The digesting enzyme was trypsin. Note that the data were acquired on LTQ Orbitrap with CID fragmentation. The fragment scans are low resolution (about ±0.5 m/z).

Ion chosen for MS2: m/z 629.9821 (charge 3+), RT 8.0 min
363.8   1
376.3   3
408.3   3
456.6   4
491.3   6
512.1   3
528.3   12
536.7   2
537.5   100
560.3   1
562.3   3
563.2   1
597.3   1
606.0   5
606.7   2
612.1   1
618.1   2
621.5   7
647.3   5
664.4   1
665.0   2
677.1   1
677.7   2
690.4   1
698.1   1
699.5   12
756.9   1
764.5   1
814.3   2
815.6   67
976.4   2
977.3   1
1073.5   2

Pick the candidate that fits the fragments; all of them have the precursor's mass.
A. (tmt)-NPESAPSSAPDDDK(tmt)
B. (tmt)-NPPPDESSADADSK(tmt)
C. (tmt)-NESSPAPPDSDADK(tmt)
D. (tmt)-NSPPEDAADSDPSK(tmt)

(tmt)-NESSPAPPDSDADK(tmt), candidate C. Number of matched b and y ions: 4 for A, 2 for B, 13 for C and 3 for D.

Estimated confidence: 99%
Labelled peaks: y1 (376.3), y2 (491.3), y3 (562.3), y7 (976.4), y8 (1073.5), y8²⁺ (537.5), y10²⁺ (621.5), b3 (560.3), b4 (647.3), b6 (815.6), b6²⁺ (408.3), b7²⁺ (456.6), b10²⁺ (606.7), y8-H2O²⁺ (528.3), b12²⁺ or y12-H2O²⁺ (699.5), y3+i (563.2), y7+i (977.3)